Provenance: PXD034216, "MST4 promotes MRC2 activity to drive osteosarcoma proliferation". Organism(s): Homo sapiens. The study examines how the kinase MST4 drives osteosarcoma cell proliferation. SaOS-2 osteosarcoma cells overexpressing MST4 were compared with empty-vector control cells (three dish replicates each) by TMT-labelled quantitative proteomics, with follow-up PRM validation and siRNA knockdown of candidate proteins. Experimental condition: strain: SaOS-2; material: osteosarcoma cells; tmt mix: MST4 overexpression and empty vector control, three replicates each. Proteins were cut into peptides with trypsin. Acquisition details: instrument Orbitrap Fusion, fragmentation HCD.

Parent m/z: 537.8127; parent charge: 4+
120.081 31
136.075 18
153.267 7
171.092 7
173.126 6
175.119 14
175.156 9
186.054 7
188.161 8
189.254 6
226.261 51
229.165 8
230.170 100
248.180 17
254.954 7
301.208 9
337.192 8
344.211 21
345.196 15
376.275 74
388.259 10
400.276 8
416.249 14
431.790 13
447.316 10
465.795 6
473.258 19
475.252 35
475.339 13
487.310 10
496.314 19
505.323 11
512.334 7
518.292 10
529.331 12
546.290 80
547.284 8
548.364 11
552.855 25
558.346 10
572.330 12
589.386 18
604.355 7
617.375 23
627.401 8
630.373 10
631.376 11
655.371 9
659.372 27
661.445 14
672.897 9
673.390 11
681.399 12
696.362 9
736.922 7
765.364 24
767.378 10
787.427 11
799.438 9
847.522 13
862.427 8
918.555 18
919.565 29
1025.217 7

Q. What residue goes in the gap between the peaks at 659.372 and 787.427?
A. Delta = 128.055; match: glutamine (Q) (residue mass 128.059).

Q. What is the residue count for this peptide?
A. Number of residues: 12.

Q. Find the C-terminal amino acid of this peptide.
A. Lysine, written K.

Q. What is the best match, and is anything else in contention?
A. (tmt)-NMAIQQELEK(tmt)EK(tmt)
Confidence: 99%
Also possible: none

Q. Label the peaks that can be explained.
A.
230.170,intact tag
344.211,b(1)
376.275,y(1)
431.790,y(3)^2
475.252,b(2)
487.310,y(2)-H2O
496.314,y(4)^2
505.323,y(2)
518.292,a(3)
546.290,b(3)
552.855,y(5)^2
617.375,y(6)^2
631.376,a(4)
659.372,b(4)
672.897,y(7)-NH3^2
681.399,y(7)^2
736.922,y(8)-NH3^2
787.427,b(5)